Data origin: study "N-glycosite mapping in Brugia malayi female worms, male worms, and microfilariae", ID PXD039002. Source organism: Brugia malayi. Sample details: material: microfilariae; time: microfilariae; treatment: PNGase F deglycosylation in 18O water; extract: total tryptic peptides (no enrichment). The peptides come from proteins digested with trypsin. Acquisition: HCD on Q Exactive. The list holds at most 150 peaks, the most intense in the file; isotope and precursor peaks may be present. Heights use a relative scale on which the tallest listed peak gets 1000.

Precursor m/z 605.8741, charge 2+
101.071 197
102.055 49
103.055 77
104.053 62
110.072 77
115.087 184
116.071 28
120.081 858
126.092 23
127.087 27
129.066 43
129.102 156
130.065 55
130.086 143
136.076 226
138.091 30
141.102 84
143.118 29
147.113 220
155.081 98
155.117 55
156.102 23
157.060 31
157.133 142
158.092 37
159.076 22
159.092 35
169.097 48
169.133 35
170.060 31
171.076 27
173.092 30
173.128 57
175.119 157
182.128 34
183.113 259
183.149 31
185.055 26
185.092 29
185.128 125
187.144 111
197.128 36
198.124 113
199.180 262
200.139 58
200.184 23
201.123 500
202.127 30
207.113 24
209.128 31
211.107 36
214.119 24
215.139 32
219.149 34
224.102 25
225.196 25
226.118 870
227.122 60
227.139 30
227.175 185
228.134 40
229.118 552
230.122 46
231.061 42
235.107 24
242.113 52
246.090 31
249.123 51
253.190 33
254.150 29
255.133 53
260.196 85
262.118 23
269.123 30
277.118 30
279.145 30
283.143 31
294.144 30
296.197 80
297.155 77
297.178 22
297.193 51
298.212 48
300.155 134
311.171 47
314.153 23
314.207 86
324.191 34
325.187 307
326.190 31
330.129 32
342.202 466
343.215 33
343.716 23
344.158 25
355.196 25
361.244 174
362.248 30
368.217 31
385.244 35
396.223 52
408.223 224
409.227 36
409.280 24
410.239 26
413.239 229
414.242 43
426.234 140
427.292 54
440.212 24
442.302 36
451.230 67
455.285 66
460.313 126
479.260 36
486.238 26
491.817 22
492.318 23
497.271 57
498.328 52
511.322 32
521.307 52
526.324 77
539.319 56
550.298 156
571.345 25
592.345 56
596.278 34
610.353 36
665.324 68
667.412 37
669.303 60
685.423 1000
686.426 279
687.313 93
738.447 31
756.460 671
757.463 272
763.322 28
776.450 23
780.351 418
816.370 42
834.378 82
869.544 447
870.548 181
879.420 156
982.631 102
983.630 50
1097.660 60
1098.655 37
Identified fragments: 685.423 is y6, 756.460 is y7, 229.118 is b2, 201.123 is a2, 342.202 is b3, 869.544 is y8, 325.187 is int PQV, 686.426 is y6 M+1, 757.463 is y7 M+1, 413.239 is int DILA, 147.113 is y1, 101.071 is immonium Q, 870.548 is y8 M+1, 361.244 is y3, 129.102 is y1-H2O, 130.086 is y1-NH3, 426.234 is int PQVT, 460.313 is y4, 982.631 is y9, 314.207 is a3, 260.196 is y2, 297.155 is int APQ, 526.324 is b5, 455.285 is b4, 1097.660 is y10, 539.319 is int PQVTI, 427.292 is a4, 396.223 is int APQV, 498.328 is a5, 983.630 is y9 M+1, 298.212 is int ILA, 230.122 is b2 M+1, 414.242 is int DILA M+1, 667.412 is y6-H2O, 1098.655 is y10 M+1, 442.302 is y4-H2O, 211.107 is b2-H2O, 324.191 is b3-H2O, 343.215 is y6^2, 738.447 is y7-H2O, 326.190 is int PQV M+1, 362.248 is y3 M+1, 202.127 is a2 M+1, 410.239 is int LAPQ, 571.345 is y5-NH3, 343.716 is y6^2 M+1, 492.318 is y9^2 M+1, 491.817 is y9^2
Top candidate: LDILAPQVTIK, firm
Modified residues: none; Elemental formula: C56H99N13O16; Calculated mass: 1209.7333 Da; Mass error: +0.3 ppm; Share of listed intensity explained: 48%; Bond coverage: 9 of 10; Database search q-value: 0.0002; Order taken from the database: P6-Q7